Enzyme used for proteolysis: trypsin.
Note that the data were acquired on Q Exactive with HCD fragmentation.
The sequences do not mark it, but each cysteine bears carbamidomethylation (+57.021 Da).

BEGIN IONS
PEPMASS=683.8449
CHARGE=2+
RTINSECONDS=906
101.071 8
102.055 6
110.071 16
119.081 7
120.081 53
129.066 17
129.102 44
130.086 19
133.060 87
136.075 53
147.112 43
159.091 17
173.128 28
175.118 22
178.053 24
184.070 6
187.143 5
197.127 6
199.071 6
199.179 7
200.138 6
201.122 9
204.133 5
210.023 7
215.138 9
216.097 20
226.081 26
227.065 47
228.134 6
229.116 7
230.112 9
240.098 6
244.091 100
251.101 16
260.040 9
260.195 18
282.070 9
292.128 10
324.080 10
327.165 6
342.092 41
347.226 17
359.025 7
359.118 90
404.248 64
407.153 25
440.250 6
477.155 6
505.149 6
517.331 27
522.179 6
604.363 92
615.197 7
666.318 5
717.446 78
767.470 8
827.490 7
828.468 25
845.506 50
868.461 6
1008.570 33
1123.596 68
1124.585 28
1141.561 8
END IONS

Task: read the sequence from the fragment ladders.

The precursor at m/z 683.8449, charge 2+, has a neutral mass of 1365.675 Da.

Start at 19.018 (water plus a proton) and follow the y series from the C-terminus:
y1 147.112: +128.094 = K
y2 260.195: +113.083 = L/I
y3 347.226: +87.031 = S
y4 404.248: +57.022 = G
y5 517.331: +113.083 = L/I
y6 604.363: +87.032 = S
y7 717.446: +113.083 = L/I
y8 845.506: +128.060 = Q
y9 1008.570: +163.064 = Y
y10 1123.596: +115.026 = D
From the final y ion to the whole peptide (MH+): 243.09 = a gap that may be D + Q, or E + N, or G + W (this step gives no order)

We read the b series from the N-terminus, starting from a proton (1.007):
b2 244.091: +243.084 = a gap that may be D + Q, or E + N, or G + W (this step gives no order)
b3 359.118: +115.027 = D
b4 522.179: +163.061 = Y

What the steps support is [243.084]DYQLSLGSLK; they leave the rest open. Read L as L or I.

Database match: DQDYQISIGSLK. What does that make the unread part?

Gap 243.084 -> DQ (243.086)
The whole peptide comes to 1365.678 Da, against 1365.675 measured.

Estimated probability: 99%
Peak assignments: 101.071 = Imm-Q, 129.102 = y1-H2O, 130.086 = y1-NH3, 136.075 = Imm-Y, 147.112 = y1, 173.128 = IS-CO internal, 201.122 = IS internal, 216.097 = a2, 226.081 = b2-H2O, 227.065 = b2-NH3, 244.091 = b2, 260.195 = y2, 292.128 = YQ internal, 342.092 = b3-NH3, 347.226 = y3, 359.118 = b3, 404.248 = y4, 407.153 = QDY internal, 505.149 = b4-NH3, 517.331 = y5, 522.179 = b4, 604.363 = y6, 717.446 = y7, 827.490 = y8-H2O, 845.506 = y8, 1008.570 = y9, 1123.596 = y10